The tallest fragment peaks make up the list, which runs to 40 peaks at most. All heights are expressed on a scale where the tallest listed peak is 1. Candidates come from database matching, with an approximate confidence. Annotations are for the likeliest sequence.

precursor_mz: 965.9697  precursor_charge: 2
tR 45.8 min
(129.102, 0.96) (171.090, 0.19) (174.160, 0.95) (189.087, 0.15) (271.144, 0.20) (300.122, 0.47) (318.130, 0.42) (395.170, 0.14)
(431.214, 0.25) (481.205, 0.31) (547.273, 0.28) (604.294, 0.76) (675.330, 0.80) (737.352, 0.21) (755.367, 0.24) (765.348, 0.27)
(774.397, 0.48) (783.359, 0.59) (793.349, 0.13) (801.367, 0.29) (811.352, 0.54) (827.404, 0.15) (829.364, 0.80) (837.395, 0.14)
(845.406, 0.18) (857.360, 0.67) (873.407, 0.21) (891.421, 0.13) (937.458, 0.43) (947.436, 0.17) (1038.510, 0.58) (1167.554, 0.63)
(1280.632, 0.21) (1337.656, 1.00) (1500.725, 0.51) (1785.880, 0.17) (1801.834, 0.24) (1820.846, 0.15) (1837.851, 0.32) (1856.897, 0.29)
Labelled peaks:
y13: 1337.656
y1-H2O: 129.102
y7: 675.330
y6: 604.294
y11: 1167.554
y10: 1038.510
y14: 1500.725
y8: 774.397
b3-H2O: 300.122
y9: 937.458
b3: 318.130
y5: 547.273
b4: 431.214
y12: 1280.632
b2: 189.087
Candidates: {"TSELYGLETYVAGPESSK": "99%"}
Mods: none | Precursor error: +2.1 ppm | Bond coverage: 12 of 17 | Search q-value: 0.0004 | Neutral mass: 1929.925 Da | Order not fixed by the main ion series: T1-S2, P14-K18

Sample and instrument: The sample was digested using trypsin.